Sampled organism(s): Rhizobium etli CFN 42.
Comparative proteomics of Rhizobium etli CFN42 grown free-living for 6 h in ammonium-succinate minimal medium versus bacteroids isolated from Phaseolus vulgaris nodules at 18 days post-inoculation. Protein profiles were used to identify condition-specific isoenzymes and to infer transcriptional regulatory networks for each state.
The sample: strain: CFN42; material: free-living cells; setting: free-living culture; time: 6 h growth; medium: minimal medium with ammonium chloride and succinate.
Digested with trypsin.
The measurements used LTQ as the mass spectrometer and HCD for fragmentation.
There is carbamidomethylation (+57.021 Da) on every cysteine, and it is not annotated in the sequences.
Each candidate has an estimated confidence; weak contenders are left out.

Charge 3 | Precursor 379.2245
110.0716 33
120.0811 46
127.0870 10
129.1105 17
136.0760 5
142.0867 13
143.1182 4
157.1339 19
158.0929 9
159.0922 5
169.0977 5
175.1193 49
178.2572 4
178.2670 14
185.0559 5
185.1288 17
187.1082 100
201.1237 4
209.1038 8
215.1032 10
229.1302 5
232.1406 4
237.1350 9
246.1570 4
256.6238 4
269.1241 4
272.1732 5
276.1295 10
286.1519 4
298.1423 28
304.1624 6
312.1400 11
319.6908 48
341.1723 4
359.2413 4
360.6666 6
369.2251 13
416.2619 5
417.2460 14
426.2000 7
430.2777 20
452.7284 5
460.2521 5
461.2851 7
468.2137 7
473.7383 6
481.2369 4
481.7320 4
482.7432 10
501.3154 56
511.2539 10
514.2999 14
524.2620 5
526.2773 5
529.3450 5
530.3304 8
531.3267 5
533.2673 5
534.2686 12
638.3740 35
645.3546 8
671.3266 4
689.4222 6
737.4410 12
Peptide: DVALVHAAIAR (prob. 99%)
PTMs: none
Calculated mass: 1134.6509 Da
Intensity explained: 55%
Protein: Hydroxypyruvate reductase protein (ttuD, Q2K997)
Organism: Rhizobium etli
Labelled peaks: imm(H) (110.0716), int. AL-CO (157.1339), y1-NH3 (158.0929), y1 (175.1193), int. AL (185.1288), a2 (187.1082), int. HA (209.1038), b2 (215.1032), y2-NH3 (229.1302), int. VH (237.1350), y2 (246.1570), y6 2+ (319.6908), y3 (359.2413), y7 2+ (369.2251), y4 (430.2777), y9 2+ (461.2851), y5 (501.3154), y6 (638.3740), y7 (737.4410)